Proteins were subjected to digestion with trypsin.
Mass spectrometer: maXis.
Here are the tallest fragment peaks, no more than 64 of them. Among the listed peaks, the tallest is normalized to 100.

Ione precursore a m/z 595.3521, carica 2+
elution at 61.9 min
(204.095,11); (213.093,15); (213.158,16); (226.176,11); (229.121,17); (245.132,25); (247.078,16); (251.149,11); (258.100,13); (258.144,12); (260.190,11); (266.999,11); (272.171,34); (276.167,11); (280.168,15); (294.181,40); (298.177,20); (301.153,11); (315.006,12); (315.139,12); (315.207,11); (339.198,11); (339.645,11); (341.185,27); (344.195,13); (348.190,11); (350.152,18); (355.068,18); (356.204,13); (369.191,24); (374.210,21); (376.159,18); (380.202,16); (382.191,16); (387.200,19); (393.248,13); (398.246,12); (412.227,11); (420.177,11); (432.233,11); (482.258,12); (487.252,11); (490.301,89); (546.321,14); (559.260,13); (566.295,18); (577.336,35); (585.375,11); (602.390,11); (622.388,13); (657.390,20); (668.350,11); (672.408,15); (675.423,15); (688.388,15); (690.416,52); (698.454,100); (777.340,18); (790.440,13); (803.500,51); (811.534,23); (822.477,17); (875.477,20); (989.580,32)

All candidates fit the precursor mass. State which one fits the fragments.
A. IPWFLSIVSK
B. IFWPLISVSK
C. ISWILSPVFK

Option: C; peptide: ISWILSPVFK. b and y ions with a match: 0 for A, 0 for B and 8 for C.

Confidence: firm
Interpreted peaks: 294.181 = y2; 393.248 = y3; 490.301 = y4; 577.336 = y5; 690.416 = y6; 803.500 = y7; 989.580 = y8; 387.200 = b3; 280.168 = y5-H2O 2+; 672.408 = y6-H2O; 369.191 = b3-H2O; 298.177 = LSP internal; 344.195 = PVF internal